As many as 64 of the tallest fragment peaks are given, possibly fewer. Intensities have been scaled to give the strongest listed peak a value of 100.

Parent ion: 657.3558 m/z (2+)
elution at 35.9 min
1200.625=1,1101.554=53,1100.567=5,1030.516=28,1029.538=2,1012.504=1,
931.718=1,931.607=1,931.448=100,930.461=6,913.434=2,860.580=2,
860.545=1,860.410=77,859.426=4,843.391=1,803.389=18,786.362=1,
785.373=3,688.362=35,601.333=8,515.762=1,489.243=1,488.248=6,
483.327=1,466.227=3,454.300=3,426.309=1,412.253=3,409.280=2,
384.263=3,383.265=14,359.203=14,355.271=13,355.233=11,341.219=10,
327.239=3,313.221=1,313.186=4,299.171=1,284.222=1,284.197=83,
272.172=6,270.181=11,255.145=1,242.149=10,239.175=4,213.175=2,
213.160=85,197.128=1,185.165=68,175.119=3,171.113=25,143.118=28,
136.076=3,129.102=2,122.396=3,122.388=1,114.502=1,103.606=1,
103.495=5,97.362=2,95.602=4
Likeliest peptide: IVAVAGN(deam)SIESPR
Probability: 99%
Next best: none found
PTMs: deamidation on N7
Elemental formula: C56H96N16O20
Monoisotopic mass: 1312.6987 Da
Error: -1.2 ppm
Intensity explained: 90%
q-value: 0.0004
Source protein: Glucose-methanol-choline oxidoreductase (Pden_4710, A1BB77)
Protein positions: 267-279
Neutral mass: 1312.697 Da
Residues whose order the peaks leave open: none
Peaks accounted for: 143.118 internal-VA-CO; 171.113 internal-VA; 175.119 y1; 185.165 a2; 213.160 b2; 242.149 internal-AVA; 255.145 y2-NH3; 270.181 internal-VAV; 272.172 y2; 284.197 b3; 299.171 internal-AVAG; 341.219 internal-VAVA; 355.271 a4; 359.203 y3; 383.265 b4; 426.309 a5; 454.300 b5; 466.227 y9 2+; 488.248 y4; 515.762 y10 2+; 601.333 y5; 688.362 y6; 785.373 y7-H2O; 786.362 y7-NH3; 803.389 y7; 843.391 y8-NH3; 860.410 y8; 913.434 y9-H2O; 931.448 y9; 1012.504 y10-H2O; 1030.516 y10; 1101.554 y11; 1200.625 y12

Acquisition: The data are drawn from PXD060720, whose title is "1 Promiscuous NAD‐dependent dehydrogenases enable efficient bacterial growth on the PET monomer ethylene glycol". The sample derives from Paracoccus denitrificans SD1. The sample: material: cells. The digestion used trypsin. The peptide ions were fragmented by HCD; the mass spectrometer was Orbitrap Exploris 480.